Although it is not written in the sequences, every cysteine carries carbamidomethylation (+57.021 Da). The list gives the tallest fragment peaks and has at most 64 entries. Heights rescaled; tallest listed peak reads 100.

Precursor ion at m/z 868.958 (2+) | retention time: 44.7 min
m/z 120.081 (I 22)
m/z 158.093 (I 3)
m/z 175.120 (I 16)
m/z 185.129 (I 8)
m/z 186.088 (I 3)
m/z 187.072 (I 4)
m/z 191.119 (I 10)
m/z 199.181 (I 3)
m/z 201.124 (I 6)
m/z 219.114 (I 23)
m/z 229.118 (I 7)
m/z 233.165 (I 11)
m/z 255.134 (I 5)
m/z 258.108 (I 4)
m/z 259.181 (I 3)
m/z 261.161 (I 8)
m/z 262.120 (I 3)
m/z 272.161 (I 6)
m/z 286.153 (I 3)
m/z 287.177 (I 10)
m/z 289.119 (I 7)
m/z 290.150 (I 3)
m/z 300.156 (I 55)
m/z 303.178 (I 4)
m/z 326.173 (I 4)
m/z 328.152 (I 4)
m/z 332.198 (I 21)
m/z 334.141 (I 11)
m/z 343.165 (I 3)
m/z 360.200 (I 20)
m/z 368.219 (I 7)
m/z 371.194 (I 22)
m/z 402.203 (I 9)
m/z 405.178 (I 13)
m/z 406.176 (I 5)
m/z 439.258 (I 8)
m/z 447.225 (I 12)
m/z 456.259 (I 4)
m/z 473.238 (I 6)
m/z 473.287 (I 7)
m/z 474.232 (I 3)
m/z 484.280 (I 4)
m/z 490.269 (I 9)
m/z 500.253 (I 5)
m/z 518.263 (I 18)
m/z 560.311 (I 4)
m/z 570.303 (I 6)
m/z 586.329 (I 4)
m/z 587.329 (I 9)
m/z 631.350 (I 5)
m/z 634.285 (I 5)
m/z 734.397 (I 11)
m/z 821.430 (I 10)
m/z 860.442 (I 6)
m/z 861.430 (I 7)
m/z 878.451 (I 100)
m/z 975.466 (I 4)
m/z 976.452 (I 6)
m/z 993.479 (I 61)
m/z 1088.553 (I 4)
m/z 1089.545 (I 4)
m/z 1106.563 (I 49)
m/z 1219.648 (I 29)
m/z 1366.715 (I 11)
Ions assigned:
m/z 120.081: F immonium
m/z 158.093: y1-NH3
m/z 175.120: y1
m/z 185.129: IA internal
m/z 186.088: GQ internal
m/z 187.072: b2
m/z 191.119: AF-CO internal
m/z 201.124: DI-CO internal
m/z 219.114: AF internal
m/z 229.118: DI internal
m/z 233.165: FL-CO internal
m/z 261.161: FL internal
m/z 262.120: FN internal
m/z 272.161: a3
m/z 286.153: y2-NH3
m/z 300.156: b3
m/z 303.178: y2
m/z 332.198: IAF internal
m/z 360.200: y3
m/z 371.194: b4
m/z 406.176: GSFN internal
m/z 447.225: DIAF internal
m/z 456.259: y4-NH3
m/z 473.287: y4
m/z 490.269: a5
m/z 500.253: b5-H2O
m/z 518.263: b5
m/z 570.303: y5-NH3
m/z 587.329: y5
m/z 631.350: b6
m/z 734.397: y6
m/z 821.430: y7
m/z 860.442: precursor-NH3^2+
m/z 861.430: y8-NH3
m/z 878.451: y8
m/z 975.466: y9-H2O
m/z 976.452: y9-NH3
m/z 993.479: y9
m/z 1088.553: y10-H2O
m/z 1089.545: y10-NH3
m/z 1106.563: y10
m/z 1219.648: y11
m/z 1366.715: y12
Proposed sequence: ADIAFLIDGSFNIGQR
Posterior probability: 0.99
PTMs: none; Intensity explained: 84%; Backbone bonds with an ion: 14 of 15; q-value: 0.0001; Residues whose order the peaks leave open: A1-D2

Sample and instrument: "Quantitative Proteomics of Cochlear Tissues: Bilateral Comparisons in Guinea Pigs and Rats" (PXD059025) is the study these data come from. Organisms in this study: Rattus norvegicus and Cavia porcellus. Proteins were cut into peptides with trypsin. Precursors were fragmented using HCD; instrument: Q Exactive.